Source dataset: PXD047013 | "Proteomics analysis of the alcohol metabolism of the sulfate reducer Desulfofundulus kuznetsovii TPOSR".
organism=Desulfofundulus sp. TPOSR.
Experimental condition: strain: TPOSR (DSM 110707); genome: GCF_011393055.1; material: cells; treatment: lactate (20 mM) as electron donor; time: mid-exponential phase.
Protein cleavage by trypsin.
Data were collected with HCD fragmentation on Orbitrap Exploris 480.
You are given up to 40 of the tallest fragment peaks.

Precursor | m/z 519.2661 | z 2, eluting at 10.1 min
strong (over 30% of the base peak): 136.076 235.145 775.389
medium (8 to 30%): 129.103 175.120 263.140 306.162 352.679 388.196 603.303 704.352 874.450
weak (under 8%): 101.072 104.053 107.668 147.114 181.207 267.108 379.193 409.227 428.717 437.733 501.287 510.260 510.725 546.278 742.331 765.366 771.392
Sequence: YVATGHYAR
P(correct): 99%
Mods: none | Elemental formula: C47H68N14O13 | Monoisotopic mass: 1036.5090 Da | Mass error: +8.3 ppm | Explained intensity: 80% | Bonds covered: 7 of 8 | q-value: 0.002 | Observed mass: 1036.518 Da
Peak assignments:
y1	175.120
y3	409.227
y4	546.278
y5	603.303
y6	704.352
y6²⁺	352.679
y7	775.389
y7²⁺	388.196
y8	874.450
y8²⁺	437.733
b2	263.140
y7-H2O²⁺	379.193
a2	235.145
p-H2O²⁺	510.260
Y immonium	136.076